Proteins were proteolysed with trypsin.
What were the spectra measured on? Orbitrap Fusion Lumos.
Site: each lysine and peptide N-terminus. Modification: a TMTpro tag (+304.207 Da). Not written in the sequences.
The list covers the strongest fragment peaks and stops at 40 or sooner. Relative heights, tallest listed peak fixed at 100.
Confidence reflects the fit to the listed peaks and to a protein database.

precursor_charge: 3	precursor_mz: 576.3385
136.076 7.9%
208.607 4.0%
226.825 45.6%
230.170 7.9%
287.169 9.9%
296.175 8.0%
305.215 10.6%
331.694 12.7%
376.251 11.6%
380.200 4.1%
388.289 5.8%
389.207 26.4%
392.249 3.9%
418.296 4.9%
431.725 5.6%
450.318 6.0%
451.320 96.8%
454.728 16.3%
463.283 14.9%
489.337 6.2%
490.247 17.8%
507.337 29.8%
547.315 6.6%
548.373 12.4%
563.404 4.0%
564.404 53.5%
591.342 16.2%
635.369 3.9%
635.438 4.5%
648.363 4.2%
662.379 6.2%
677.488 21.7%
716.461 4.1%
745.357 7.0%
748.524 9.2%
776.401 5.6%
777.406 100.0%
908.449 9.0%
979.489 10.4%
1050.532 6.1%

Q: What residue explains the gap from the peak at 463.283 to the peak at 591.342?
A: gap=128.059; residue=glutamine (Q); residue mass=128.059

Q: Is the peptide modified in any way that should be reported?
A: Nope.

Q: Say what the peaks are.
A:
m/z 451.320: y1 +K
m/z 564.404: y2 +I
m/z 677.488: y3 +L
m/z 748.524: y4 +A
m/z 376.251: b1 +A
m/z 463.283: b2 +S
m/z 591.342: b3 +Q
m/z 662.379: b4 +A
m/z 777.406: b5 +D
m/z 908.449: b6 +M
m/z 979.489: b7 +A
m/z 305.215: cleaved tag

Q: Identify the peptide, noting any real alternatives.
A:
1. ASQADMAALIK (very strong)

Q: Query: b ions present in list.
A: b1, b2, b3, b4, b5, b6 and b7.

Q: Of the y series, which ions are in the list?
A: y1, y2, y3 and y4.

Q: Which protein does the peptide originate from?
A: Molybdopterin oxidoreductase, iron-sulfur binding subunit (hmoA, Q6MML9), residues 417 to 427.

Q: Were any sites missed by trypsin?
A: Count: 0.